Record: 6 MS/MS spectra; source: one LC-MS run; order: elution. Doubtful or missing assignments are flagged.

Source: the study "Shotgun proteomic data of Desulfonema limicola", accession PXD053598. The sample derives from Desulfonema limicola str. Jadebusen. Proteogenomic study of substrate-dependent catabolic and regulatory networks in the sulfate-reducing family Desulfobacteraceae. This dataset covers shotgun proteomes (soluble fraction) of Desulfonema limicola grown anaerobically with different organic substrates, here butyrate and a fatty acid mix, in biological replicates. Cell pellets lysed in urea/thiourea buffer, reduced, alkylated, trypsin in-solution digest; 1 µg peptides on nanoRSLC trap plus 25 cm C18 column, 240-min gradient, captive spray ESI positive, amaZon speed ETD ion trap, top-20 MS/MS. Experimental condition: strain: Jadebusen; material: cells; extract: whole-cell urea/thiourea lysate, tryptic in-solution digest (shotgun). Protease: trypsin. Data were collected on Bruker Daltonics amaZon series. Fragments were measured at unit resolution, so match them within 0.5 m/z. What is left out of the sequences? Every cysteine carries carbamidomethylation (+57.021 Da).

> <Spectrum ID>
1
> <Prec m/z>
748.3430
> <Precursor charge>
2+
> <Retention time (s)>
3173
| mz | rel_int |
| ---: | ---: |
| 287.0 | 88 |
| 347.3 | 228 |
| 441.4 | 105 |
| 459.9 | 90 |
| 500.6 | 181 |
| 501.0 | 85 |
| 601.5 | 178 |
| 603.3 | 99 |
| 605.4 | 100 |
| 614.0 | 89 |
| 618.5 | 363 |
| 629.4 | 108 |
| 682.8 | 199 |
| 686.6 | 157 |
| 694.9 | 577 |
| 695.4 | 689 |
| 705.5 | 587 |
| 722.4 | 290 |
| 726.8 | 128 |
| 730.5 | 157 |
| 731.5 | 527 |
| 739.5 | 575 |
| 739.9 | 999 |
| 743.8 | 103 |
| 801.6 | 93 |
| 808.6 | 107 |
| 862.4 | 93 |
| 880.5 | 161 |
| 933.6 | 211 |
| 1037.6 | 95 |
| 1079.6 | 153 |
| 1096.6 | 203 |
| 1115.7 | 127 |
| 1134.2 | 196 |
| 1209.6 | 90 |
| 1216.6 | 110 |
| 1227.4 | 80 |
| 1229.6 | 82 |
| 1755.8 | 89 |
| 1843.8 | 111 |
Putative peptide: ANTIYNNSGTIGDR (95%)
Mass error: -23.3 ppm; Cleavages seen: 6 of 13; From protein: Carboxypeptidase-like domain-containing protein (dnl_16250, A0A975B5X9); Precursor neutral mass: 1494.671 Da; Residues the ladder does not order: A1-T3, G9-I11, G12-R14
Ions assigned:
347.3,y3 +GDR
618.5,y6 +GTI
705.5,y7 +S
933.6,y9 +NN
1096.6,y10 +Y
1209.6,y11 +I
605.4,y11++
1079.6,y10-NH3
739.5,prec-H2O++

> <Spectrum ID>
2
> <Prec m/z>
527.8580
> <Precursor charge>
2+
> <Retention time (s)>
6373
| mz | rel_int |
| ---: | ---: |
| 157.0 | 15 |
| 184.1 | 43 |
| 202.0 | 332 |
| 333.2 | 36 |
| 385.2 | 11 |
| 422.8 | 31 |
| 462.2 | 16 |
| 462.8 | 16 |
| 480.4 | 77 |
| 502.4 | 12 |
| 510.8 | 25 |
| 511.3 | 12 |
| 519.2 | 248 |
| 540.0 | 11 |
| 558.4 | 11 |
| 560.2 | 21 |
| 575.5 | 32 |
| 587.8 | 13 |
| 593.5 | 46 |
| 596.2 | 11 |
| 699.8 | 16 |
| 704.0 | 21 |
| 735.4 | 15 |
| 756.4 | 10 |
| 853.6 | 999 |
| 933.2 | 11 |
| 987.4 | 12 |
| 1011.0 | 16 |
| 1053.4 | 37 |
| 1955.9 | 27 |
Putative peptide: no peptide assigned
Precursor neutral mass: 1053.701 Da

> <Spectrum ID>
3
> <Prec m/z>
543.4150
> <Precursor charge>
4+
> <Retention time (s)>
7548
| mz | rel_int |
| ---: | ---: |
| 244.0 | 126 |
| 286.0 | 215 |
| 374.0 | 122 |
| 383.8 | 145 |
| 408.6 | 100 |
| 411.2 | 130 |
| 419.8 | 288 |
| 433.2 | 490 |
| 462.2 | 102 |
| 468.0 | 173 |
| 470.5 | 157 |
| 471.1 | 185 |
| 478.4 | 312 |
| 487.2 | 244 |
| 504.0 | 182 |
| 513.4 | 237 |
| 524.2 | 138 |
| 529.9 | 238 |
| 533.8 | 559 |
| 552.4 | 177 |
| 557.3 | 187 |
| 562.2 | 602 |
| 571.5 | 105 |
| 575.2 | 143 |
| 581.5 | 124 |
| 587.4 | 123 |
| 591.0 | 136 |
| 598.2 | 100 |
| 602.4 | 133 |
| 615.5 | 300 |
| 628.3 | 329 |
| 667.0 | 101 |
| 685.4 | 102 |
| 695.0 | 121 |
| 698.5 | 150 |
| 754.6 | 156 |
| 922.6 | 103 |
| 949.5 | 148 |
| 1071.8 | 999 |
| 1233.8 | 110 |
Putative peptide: no peptide assigned
Precursor neutral mass: 2169.631 Da

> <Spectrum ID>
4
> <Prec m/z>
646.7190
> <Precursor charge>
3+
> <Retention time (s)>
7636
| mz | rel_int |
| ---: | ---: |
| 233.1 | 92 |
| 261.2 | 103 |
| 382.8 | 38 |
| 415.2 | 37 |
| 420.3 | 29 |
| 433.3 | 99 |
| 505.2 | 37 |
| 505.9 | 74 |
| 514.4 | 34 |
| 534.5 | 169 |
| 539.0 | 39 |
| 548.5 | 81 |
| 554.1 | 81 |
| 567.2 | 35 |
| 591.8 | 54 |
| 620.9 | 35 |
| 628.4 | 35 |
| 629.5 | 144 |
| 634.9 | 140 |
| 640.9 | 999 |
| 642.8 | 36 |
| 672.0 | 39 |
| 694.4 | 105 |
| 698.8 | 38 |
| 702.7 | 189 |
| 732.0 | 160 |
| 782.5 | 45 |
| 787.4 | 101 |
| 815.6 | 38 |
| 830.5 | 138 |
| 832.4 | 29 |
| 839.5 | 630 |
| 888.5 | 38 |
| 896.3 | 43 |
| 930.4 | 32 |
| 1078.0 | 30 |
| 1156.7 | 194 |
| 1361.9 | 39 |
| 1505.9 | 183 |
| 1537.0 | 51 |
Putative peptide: unassigned
Precursor neutral mass: 1937.135 Da

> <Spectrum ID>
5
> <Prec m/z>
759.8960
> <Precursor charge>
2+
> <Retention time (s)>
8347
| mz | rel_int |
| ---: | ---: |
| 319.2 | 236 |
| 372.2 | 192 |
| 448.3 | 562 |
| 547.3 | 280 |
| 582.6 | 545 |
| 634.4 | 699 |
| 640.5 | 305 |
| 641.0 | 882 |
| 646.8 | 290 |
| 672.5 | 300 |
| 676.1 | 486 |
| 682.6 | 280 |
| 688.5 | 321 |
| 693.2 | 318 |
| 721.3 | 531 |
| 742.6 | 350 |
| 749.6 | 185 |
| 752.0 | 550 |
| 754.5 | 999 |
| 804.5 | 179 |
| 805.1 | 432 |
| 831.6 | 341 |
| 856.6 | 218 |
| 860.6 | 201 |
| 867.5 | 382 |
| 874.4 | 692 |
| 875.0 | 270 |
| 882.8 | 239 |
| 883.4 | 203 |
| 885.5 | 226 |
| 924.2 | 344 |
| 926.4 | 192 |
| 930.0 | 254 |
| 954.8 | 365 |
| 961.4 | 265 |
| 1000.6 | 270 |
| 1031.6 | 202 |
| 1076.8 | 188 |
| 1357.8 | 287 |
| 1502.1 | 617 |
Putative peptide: VSLEETLLSVETAK (90%)
Mass error: -27.2 ppm; Cleavages seen: 6 of 13; From protein: Xylose isormerase domain-containing protein, TIM barrel (dnl_23170, A0A975B726); Precursor neutral mass: 1517.777 Da; Residues the ladder does not order: V1-E5, T12-K14
Ions assigned:
319.2,y3 +TAK
448.3,y4 +E
547.3,y5 +V
634.4,y6 +S
860.6,y8 +LL
961.4,y9 +T
885.5,b8
867.5,b8-H2O

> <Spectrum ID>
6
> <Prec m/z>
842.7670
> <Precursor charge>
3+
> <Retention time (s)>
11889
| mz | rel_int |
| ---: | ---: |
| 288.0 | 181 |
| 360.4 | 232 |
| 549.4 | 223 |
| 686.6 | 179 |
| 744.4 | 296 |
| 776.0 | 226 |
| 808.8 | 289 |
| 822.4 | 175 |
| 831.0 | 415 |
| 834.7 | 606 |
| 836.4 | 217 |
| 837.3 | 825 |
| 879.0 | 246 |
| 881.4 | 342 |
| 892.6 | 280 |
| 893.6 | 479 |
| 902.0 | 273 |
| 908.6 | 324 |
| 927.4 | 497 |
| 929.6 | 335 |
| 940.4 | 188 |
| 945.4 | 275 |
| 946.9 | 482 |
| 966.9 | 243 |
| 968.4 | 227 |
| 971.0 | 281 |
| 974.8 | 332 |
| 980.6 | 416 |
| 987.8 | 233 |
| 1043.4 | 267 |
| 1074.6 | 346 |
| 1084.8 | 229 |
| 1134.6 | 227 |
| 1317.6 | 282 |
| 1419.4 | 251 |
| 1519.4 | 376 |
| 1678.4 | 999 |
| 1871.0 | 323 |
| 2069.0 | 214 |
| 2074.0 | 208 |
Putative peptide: unknown
Precursor neutral mass: 2525.279 Da